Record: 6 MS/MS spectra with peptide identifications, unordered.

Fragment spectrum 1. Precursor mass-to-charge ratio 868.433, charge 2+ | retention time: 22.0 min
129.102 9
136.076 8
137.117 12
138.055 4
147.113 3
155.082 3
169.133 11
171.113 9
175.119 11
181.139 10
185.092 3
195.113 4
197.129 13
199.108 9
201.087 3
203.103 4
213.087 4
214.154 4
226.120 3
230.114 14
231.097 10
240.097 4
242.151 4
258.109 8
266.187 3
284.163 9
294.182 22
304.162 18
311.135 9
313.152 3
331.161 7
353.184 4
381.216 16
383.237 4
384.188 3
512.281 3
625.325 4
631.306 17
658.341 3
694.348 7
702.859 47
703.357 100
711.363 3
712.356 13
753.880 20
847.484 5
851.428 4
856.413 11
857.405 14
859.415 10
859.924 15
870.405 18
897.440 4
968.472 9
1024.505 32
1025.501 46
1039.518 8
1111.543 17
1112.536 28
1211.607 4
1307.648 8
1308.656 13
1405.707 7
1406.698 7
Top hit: TQTPPVSPAPQ(deam)PTEER (secure)
Residues whose order the peaks leave open: T1-Q2, P8-A9, P10-Q11, P12-E14
Fragment assignments: y1 175.119, y2 304.162, y5 631.306, y7 857.405, y9 1025.501, y10 1112.536, y11 1211.607, y12 1308.656, y13 1405.707, y13++ 703.357, y14++ 753.880, b2 230.114, b3 331.161, b7 711.363, b2-NH3 213.087, b3-H2O 313.152, b7-NH3 694.348, precursor-H2O++ 859.415, precursor-NH3++ 859.924, int(PV-CO) 169.133, int(TP-CO) 171.113, int(SP) 185.092, int(PP) 195.113, int(PV) 197.129, int(TP) 199.108, int(TE-CO) 203.103, int(TE) 231.097, int(PVS) 284.163, int(PPV) 294.182, int(SPAP) 353.184, int(PPVS) 381.216, y13 isotope 1406.698

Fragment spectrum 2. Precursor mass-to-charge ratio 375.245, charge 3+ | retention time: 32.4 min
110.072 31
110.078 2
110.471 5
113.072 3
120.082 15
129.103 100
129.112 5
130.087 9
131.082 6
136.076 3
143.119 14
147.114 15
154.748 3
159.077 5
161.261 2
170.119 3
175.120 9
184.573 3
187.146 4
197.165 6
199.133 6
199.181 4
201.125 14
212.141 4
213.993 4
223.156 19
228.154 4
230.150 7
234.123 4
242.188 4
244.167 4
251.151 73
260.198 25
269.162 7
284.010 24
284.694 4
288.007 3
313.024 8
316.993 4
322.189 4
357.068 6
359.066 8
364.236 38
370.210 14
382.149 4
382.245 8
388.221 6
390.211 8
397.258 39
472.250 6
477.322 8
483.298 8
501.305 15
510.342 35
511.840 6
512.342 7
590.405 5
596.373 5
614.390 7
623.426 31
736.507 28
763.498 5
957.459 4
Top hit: TGTKIIIHLK (secure)
Residues whose order the peaks leave open: T3-K4
Fragment assignments: y1 147.114, y2 260.198, y3 397.258, y3++ 199.133, y4 510.342, y5 623.426, y6 736.507, y9++ 511.840, b2 159.077, b4 388.221, b5 501.305, b6 614.390, y1-H2O 129.103, y1-NH3 130.087, y2-H2O 242.188, b4-H2O 370.210, b5-H2O 483.298, a2 131.082, int(TK-H2O) 212.141, int(IH-CO) 223.156, int(TK) 230.150, int(IH) 251.151, int(IIH) 364.236, int(IIIH) 477.322, Imm-H 110.072, y9++ isotope 512.342

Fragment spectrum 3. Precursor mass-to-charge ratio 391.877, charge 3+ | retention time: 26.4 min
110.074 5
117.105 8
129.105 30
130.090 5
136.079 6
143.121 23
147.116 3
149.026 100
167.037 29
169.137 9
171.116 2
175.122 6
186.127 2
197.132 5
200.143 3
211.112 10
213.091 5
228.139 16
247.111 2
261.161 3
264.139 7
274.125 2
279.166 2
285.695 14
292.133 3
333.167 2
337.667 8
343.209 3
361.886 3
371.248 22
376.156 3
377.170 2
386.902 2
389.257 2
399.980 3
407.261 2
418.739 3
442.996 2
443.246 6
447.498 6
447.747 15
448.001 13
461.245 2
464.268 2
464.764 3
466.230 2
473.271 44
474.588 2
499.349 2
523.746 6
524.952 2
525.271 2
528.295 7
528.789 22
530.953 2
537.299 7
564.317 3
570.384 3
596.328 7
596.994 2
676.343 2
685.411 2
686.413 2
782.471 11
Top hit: VQYPDAKPVR isolated at M+1 (probable)
Residues whose order the peaks leave open: P8-V9
Fragment assignments: y1 175.122, y3 371.248, y3++ 186.127, y4 499.349, y5 570.384, y5++ 285.695, y6 685.411, y6++ 343.209, y7 782.471, y8++ 473.271, y9++ 537.299, b2 228.139, y8-H2O++ 464.268, y9-H2O++ 528.295, y9-NH3++ 528.789, b2-NH3 211.112, a2 200.143, Imm-Y 136.079, y6 isotope 686.413

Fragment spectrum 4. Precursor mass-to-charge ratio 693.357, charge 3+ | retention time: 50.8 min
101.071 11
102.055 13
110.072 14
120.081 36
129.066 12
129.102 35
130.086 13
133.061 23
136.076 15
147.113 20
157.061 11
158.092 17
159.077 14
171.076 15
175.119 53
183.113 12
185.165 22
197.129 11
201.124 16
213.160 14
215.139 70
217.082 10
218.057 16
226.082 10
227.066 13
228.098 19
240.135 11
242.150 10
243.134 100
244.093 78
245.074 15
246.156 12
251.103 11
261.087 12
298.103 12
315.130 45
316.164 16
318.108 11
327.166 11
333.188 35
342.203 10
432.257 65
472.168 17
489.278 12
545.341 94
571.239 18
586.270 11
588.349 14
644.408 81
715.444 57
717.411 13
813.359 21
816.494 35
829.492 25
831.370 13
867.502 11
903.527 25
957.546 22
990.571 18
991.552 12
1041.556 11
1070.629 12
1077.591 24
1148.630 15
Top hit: IEVN(deam)ESGTVASSSTAVIVSAR (secure)
Residues whose order the peaks leave open: I1-E2, N4-E5, S6-T8
Fragment assignments: y1 175.119, y2 246.156, y3 333.188, y4 432.257, y5 545.341, y6 644.408, y7 715.444, y8 816.494, y9 903.527, y11 1077.591, y12 1148.630, b2 243.134, b3 342.203, b5 586.270, b8 831.370, y1-NH3 158.092, y3-NH3 316.164, b8-H2O 813.359, a2 215.139, int(GT) 159.077, int(TV-H2O) 183.113, int(VI-CO) 185.165, int(TV) 201.124, int(VI) 213.160, int(ES) 217.082, Imm-E 102.055

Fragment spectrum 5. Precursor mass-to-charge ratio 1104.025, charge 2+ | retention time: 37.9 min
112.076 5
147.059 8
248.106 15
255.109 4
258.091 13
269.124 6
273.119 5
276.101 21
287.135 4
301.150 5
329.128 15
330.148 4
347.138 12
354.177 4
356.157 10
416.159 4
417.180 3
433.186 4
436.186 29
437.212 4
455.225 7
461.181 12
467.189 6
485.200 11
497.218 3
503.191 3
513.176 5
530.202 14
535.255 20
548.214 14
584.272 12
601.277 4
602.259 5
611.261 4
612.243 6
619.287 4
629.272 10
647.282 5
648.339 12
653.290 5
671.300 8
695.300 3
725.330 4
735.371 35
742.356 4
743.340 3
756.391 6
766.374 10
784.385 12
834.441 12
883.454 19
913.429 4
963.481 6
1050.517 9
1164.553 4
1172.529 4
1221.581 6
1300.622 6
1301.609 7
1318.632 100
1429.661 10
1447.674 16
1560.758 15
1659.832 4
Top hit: (carb)-MTANSVLEPGNSEVSLVC(cam)EK (secure)
Residues whose order the peaks leave open: M1-T2, C18-K20
Fragment assignments: y3 436.186, y4 535.255, y5 648.339, y6 735.371, y7 834.441, y8 963.481, y9 1050.517, y10 1164.553, y11 1221.581, y12 1318.632, y13 1447.674, y14 1560.758, y15 1659.832, b2 276.101, b3 347.138, b4 461.181, b5 548.214, b6 647.282, y12-H2O 1300.622, y12-NH3 1301.609, y13-H2O 1429.661, b2-H2O 258.091, b3-H2O 329.128, b5-H2O 530.202, b6-H2O 629.272, b7-H2O 742.356, b7-NH3 743.340, a1 147.059, a2 248.106, a4 433.186, a6 619.287, int(ANS-H2O) 255.109, int(PGN) 269.124, int(ANS) 273.119, int(TAN) 287.135, int(NSV) 301.150, int(PGNS) 356.157, int(PGNSE) 485.200, int(PGNSEV) 584.272

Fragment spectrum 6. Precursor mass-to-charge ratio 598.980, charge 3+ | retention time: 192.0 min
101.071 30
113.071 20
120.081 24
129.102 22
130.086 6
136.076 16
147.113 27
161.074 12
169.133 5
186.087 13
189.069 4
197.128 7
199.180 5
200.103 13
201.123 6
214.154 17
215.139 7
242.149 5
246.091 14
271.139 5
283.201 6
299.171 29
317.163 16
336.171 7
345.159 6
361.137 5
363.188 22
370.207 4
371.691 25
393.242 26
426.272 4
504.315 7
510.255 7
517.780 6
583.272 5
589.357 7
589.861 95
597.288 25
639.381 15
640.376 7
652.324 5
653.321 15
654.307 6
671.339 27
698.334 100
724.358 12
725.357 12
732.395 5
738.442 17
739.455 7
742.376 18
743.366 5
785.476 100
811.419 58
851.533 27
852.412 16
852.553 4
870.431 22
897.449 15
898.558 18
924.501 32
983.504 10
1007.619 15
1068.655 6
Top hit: QIQTEAAQLLTSFSEK isolated at M+1 (probable)
Residues whose order the peaks leave open: Q1-I2, T4-A6, S14-E15
Fragment assignments: y1 147.113, y3 363.188, y4 510.255, y5 597.288, y6 698.334, y7 811.419, y8 924.501, b2 242.149, b3 370.207, b6 671.339, b7 742.376, b8 870.431, y1-H2O 129.102, y1-NH3 130.086, y9-H2O++ 517.780, b5-NH3 583.272, b6-H2O 653.321, b6-NH3 654.307, b7-H2O 724.358, b8-H2O 852.412, a1 101.071, a2 214.154, int(LT-H2O) 197.128, int(AQ) 200.103, int(LT) 215.139, int(AAQ) 271.139, int(AQLL) 426.272, Imm-F 120.081, b7-H2O isotope 725.357

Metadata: Sample: Homo sapiens. The digest was prepared with trypsin. Which fragmentation method? HCD.